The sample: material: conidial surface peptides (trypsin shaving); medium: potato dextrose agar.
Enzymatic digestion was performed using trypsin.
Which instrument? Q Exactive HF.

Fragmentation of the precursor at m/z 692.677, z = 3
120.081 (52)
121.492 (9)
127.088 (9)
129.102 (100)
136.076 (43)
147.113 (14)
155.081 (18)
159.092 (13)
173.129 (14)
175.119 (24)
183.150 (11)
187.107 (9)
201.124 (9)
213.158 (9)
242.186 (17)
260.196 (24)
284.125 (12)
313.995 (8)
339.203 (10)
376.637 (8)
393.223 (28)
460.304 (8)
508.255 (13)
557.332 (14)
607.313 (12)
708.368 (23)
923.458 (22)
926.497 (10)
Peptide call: GPIAWQQGDTVSQTVDAFR (90%)
Source protein: Probable glucan 1,3-beta-glucosidase A (exgA, Q4WK60) | Location: 172-190 | Order taken from the database: G1-P2, I3-A4, W5-V11, S12-Q13, A17-F18
Ion assignments: immonium F 120.081, a2+ 127.088, b2+ 155.081, immonium W 159.092, internal TV-CO 173.129, y1+ 175.119, internal VS 187.107, internal TV 201.124, b4+ 339.203, y3+ 393.223, y4+ 508.255, y5+ 607.313, y6+ 708.368, y8+ 923.458